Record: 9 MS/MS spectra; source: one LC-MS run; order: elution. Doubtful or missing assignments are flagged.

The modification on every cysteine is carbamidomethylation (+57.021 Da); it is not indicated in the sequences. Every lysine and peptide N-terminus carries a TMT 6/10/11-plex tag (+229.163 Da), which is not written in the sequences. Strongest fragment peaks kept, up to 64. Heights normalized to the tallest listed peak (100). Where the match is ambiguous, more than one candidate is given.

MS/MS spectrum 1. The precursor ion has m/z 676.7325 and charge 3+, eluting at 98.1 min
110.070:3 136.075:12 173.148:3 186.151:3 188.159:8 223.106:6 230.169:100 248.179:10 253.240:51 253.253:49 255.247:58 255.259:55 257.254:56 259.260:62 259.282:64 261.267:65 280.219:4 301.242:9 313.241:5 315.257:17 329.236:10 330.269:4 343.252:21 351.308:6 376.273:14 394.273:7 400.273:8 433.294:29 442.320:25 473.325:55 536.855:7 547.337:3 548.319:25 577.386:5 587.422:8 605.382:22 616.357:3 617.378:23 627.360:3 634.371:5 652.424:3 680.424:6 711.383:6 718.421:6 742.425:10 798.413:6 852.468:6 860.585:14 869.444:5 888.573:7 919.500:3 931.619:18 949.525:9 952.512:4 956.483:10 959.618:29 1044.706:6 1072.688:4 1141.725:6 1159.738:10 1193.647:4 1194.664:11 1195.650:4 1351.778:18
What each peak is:
376.273: y1 +K
433.294: y2 +G
548.319: y3 +N[Deamidated]
711.383: y4 +Y
798.413: y5 +S
869.444: y6 +A
956.483: y7 +S
587.422: b1 +K
394.273: b3^2 +LS
888.573: b4 +T
959.618: b5 +A
536.855: b6^2 +I
1159.738: b7 +S
1141.725: b7-H2O
860.585: a4
136.075: imm Y
230.169: intact tag
Candidate: KLSTAISASYN[Deamidated]GK 0.99
Error: -5.7 ppm; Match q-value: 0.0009; Organism: Mytilus galloprovincialis

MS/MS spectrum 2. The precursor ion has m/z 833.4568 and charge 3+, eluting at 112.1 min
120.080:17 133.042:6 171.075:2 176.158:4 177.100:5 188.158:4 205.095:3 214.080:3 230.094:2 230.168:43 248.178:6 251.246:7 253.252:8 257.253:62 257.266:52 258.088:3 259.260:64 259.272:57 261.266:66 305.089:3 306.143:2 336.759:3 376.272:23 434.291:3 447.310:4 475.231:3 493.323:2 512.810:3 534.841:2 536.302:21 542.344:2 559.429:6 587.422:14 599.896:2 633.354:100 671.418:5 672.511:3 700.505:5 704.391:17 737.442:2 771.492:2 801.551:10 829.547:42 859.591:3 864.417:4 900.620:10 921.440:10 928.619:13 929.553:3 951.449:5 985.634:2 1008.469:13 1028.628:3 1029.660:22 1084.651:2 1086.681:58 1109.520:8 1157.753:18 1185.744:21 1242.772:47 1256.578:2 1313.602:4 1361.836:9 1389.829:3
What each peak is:
376.272: y1 +K
536.302: y2 +C
633.354: y3 +P
704.391: y4 +A
864.417: y5 +C
921.440: y6 +G
1008.469: y7 +S
1109.520: y8 +T
1256.578: y9 +F
1313.602: y10 +G
587.422: b1 +K
700.505: b2 +I
829.547: b3 +E
928.619: b4 +V
1029.660: b5 +T
1086.681: b6 +G
1185.744: b7 +V
1242.772: b8 +G
1389.829: b9 +F
534.841: b6-H2O^2
559.429: a1
672.511: a2
801.551: a3
900.620: a4
1157.753: a7
1361.836: a9
177.100: internal GF-CO
205.095: internal GF
230.094: internal PC-CO
258.088: internal PC
305.089: internal SGC
306.143: internal GFT
120.080: imm F
133.042: imm C(cam)
230.168: intact tag
Candidate: KIEVTGVGFTSGCAPCK 0.75

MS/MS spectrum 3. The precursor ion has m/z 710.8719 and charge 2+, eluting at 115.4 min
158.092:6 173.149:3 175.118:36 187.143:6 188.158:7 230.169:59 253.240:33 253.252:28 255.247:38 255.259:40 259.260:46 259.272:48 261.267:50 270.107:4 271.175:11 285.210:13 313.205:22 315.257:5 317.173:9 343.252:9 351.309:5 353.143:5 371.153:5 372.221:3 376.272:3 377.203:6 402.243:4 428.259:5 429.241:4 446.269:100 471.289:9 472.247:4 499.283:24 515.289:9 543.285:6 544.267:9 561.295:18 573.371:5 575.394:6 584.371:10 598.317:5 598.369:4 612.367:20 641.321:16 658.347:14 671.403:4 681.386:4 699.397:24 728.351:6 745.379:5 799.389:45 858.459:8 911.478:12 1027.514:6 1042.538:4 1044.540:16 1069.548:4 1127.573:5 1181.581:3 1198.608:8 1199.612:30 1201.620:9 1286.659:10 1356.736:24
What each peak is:
175.118: y1 +R
446.269: y4 +GTI
561.295: y5 +N[Deamidated]
658.347: y6 +P
745.379: y7 +S
858.459: y8 +L
1044.540: y9 +W
377.203: b1 +M[Oxidation]
158.092: y1-NH3
271.175: y2-NH3
372.221: y3-NH3
428.259: y4-H2O
429.241: y4-NH3
543.285: y5-H2O
544.267: y5-NH3
641.321: y6-NH3
728.351: y7-NH3
1027.514: y9-NH3
499.283: b2-CH4SO
612.367: b3-CH4SO
699.397: b4-CH4SO
911.478: b6-CH4SO
1069.548: b8-CH4SO
270.107: internal PN[Deamidated]G
371.153: internal PN[Deamidated]GT
230.169: intact tag
Candidate: M[Oxidation]WLSPN[Deamidated]GTIR 0.99
Error: -6.4 ppm; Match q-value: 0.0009

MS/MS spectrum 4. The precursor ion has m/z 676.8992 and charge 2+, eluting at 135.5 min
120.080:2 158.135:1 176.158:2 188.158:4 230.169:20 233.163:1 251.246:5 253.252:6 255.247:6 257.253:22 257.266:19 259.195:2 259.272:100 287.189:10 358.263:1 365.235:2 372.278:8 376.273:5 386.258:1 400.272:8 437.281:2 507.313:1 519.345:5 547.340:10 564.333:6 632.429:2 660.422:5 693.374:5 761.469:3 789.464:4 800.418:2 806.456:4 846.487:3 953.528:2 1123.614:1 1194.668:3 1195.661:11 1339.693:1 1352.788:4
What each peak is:
376.273: y1 +K
507.313: y2 +M
564.333: y3 +G
693.374: y4 +E
806.456: y5 +L
953.528: y6 +F
287.189: b1 +G
400.272: b2 +L
547.340: b3 +F
660.422: b4 +L
789.464: b5 +E
846.487: b6 +G
358.263: y1-H2O
259.195: a1
372.278: a2
519.345: a3
632.429: a4
761.469: a5
1352.788: prec
120.080: imm F
230.169: intact tag
Candidate: GLFLEGMK 0.99
Error: -7.5 ppm; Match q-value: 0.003; Organism: Mytilus galloprovincialis; Termini: one end was not made by the enzyme

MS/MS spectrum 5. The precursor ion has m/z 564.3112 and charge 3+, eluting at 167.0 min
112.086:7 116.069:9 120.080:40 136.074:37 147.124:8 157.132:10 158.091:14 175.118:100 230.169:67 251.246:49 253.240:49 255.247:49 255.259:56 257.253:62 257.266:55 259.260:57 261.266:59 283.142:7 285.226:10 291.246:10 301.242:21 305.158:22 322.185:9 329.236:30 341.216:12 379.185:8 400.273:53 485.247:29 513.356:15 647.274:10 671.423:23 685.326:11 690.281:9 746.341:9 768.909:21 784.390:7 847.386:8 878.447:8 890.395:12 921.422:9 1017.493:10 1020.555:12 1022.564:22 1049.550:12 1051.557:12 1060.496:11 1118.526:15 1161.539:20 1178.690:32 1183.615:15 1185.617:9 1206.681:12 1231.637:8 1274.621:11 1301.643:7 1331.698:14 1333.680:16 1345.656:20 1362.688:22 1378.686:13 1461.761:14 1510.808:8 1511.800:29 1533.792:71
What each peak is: no assignments
Candidate: none found

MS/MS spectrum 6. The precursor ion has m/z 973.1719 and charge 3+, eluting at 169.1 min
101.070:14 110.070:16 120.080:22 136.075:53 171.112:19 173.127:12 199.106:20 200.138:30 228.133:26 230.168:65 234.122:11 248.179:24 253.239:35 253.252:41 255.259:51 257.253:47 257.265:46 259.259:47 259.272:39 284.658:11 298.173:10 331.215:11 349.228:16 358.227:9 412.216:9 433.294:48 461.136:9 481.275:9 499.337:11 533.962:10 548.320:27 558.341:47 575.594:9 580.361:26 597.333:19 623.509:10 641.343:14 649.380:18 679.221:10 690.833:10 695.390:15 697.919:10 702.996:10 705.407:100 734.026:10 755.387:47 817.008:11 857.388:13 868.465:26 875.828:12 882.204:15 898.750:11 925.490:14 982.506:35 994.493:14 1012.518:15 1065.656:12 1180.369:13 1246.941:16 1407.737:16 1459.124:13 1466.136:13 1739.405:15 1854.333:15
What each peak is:
433.294: y2 +GK
548.320: y3 +N[Deamidated]
358.227: b1 +Q
558.341: b3 +SL
705.407: b4 +F
868.465: b5 +Y
982.506: b6 +N
298.173: internal PTV
412.216: internal PTVN
101.070: imm Q
120.080: imm F
136.075: imm Y
230.168: intact tag
Candidate: QSLFYNQALPTVNFQNFQN[Deamidated]GK 0.30

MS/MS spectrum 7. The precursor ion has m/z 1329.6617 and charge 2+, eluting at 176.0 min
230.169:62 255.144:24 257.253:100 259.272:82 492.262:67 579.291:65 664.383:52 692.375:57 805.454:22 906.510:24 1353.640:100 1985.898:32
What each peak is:
1353.640: y13
492.262: b2 +FD
579.291: b3 +S
692.375: b4 +I
805.454: b5 +L
906.510: b6 +T
255.144: y2-NH3
664.383: a4
230.169: intact tag
Candidate: FDSILTNIGN[Deamidated]GYNANSGVFTAPR 0.90
Error: -7.5 ppm

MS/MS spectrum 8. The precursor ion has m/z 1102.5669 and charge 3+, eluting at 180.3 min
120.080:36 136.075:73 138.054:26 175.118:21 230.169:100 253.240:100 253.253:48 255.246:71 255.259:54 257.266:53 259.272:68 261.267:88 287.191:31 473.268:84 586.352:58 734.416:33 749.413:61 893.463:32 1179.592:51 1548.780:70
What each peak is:
175.118: y1 +R
1548.780: y10
287.191: b1 +G
473.268: b2 +W
586.352: b3 +L
749.413: b4 +Y
893.463: b6 +GS
120.080: imm F
136.075: imm Y
230.169: intact tag
Candidate: GWLYGSLN[Deamidated]GVLGYFPEEYCKPLQR 0.85
Error: -6.3 ppm; Organism: Mytilus galloprovincialis

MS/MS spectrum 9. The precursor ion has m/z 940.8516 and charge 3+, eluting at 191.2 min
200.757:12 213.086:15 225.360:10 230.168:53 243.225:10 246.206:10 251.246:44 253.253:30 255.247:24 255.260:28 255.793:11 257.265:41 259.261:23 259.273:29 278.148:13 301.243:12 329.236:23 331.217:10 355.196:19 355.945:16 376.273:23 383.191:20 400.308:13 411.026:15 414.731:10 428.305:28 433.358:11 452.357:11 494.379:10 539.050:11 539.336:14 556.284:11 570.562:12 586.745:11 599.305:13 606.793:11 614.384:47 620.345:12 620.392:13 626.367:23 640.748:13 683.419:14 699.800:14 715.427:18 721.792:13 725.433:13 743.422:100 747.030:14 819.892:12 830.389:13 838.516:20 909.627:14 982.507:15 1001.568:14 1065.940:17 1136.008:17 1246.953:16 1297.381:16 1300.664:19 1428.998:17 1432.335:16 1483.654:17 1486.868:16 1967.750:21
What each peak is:
376.273: y1 +K
539.336: y2 +Y
626.367: y3 +S
725.433: y4 +V
838.516: y5 +L
329.236: b1 +V
428.305: b2 +V
614.384: b3 +W
743.422: b4 +E
301.243: a1
400.308: a2
715.427: a4
383.191: internal PN[Deamidated]GI
230.168: intact tag
Candidate: VVWEPPTQPN[Deamidated]GILTGYLVSYK 0.85
Error: -6.6 ppm; Organism: Mytilus galloprovincialis

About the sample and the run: The sample was taken from Mytilus galloprovincialis. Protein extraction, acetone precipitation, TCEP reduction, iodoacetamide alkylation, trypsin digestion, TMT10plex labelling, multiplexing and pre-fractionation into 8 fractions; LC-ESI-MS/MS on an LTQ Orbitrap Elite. Sample details: material: oocytes; multiplexed conditions: seawater control, DMSO 1.5 M, ethylene glycol 1.5 M, each cryoprotectant with flash freezing or monitored slow freezing; fraction: 7. The proteins were cleaved with trypsin. MS instrument: LTQ Orbitrap Elite.